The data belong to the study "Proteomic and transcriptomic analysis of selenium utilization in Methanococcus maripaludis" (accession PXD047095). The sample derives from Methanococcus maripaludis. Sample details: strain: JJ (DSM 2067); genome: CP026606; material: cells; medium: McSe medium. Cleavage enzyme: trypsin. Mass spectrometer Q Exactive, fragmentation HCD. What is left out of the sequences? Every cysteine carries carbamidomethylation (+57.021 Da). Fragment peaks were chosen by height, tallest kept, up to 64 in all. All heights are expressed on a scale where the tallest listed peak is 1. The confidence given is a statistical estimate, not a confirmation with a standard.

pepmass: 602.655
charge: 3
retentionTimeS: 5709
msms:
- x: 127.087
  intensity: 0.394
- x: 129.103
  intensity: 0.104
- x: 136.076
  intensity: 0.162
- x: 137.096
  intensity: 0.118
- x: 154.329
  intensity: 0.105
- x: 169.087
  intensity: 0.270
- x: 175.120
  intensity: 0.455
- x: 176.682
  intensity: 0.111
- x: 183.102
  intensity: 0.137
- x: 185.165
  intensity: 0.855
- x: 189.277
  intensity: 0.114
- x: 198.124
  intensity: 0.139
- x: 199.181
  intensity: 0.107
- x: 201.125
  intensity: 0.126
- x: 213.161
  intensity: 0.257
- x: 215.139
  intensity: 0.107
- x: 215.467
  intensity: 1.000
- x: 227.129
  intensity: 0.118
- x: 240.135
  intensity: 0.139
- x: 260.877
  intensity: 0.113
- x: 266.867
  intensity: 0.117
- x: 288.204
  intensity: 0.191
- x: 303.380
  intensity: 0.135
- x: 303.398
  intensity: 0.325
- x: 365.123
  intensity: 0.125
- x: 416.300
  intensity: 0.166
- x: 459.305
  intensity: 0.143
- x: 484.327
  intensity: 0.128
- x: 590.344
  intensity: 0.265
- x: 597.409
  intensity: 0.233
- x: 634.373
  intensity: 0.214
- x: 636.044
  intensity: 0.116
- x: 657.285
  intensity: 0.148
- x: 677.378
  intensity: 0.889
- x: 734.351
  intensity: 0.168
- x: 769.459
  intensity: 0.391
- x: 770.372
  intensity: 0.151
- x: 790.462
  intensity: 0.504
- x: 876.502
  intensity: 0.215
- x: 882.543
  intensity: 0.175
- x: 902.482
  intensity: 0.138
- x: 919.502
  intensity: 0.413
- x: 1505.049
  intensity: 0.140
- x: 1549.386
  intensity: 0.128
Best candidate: IVSGGGSTEVELSMK[Carbamyl]LR - good, 90%
PTMs: carbamylation on K15
Molecular formula: C75H132N22O27S
Calculated mass: 1804.9353 Da
Share of listed intensity explained: 42%
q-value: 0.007
Order not shown by the fragments: I1-V2, S3-V10
Fragment assignments: y1 (175.120) | a2 (185.165) | internal LS (201.125) | b2 (213.161) | y2 (288.204) | y3 (459.305) | y4 (590.344) | y5 (677.378) | b9-H2O (770.372) | y6 (790.462) | y7-NH3 (902.482) | y7 (919.502)